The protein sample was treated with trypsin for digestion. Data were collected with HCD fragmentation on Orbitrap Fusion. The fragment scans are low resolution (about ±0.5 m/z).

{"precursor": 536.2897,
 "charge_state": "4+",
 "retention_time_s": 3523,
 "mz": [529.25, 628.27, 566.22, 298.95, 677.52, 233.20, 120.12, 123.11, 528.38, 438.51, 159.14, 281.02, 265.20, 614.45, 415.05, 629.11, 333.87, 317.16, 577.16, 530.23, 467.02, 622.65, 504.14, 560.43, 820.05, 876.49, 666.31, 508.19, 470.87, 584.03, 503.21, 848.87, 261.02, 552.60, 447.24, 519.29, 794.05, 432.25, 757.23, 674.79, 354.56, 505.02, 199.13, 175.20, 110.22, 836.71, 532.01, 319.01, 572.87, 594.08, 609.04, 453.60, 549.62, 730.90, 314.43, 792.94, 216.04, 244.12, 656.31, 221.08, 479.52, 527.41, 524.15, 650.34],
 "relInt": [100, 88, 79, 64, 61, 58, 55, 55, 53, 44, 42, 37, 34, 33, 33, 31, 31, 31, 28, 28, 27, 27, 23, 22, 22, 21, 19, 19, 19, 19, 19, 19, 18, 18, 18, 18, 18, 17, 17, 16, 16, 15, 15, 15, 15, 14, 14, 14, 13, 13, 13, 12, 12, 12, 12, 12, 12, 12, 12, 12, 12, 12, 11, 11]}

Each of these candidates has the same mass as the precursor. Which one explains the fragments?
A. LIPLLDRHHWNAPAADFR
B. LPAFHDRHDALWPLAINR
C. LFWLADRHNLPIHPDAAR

The answer is LFWLADRHNLPIHPDAAR, option C. Number of matched b and y ions: 7 for A, 6 for B and 24 for C.

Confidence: 0.99
Fragment assignments:
175.20,y1
317.16,y3
432.25,y4
529.25,y5
265.20,y5^2
666.31,y6
333.87,y6^2
876.49,y8
552.60,y10^2
528.38,y14^3
566.22,y15^3
628.27,y16^3
261.02,b2
447.24,b3
560.43,b4
577.16,b9^2
233.20,a2
532.01,prec-H2O^4
110.22,imm(H)
120.12,imm(F)
159.14,imm(W)
530.23,y5 13C